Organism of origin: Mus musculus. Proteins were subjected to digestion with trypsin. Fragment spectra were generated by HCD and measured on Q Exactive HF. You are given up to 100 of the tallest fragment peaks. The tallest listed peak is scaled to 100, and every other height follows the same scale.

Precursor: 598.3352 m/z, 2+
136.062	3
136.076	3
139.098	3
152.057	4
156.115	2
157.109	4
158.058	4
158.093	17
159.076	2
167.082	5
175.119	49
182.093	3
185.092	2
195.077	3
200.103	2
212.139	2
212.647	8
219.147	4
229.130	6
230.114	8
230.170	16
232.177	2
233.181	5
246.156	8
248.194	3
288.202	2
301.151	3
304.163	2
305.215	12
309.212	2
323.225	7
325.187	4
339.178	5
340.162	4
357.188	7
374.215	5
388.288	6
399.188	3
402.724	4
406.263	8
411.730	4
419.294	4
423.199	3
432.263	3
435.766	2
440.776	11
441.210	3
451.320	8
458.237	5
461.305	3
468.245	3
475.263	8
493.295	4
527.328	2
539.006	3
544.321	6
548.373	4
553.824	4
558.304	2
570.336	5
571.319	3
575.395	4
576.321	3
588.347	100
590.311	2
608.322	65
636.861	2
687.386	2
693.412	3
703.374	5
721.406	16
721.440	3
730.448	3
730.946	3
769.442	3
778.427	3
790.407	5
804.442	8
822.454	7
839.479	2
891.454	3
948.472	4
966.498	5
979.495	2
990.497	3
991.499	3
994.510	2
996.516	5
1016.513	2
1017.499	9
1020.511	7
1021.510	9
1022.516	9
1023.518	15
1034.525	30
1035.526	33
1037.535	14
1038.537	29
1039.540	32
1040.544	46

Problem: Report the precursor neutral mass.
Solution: 1194.656 Da [(m/z − 1.00728) × 2].

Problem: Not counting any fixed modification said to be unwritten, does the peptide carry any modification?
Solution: Yes, a TMTpro tag on the N-terminus.

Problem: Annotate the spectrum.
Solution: [(157.109, "y1-18"), (158.093, "y1-17"), (175.119, "y1"), (229.130, "y2-17"), (246.156, "y2"), (301.151, "int(TQA)"), (305.215, "intact tag"), (357.188, "y3-17"), (374.215, "y3"), (406.263, "b1"), (458.237, "y4-17"), (475.263, "y4"), (493.295, "b2"), (570.336, "y5-18"), (571.319, "y5-17"), (588.347, "y5"), (590.311, "b3-18"), (608.322, "b3"), (693.412, "a4"), (703.374, "y6"), (721.406, "b4"), (790.407, "y7"), (804.442, "b5-18"), (822.454, "b5")]

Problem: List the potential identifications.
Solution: [TMTpro]-TSDITQAR - almost certain

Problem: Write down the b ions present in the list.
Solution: b1, b2, b3, b4 and b5.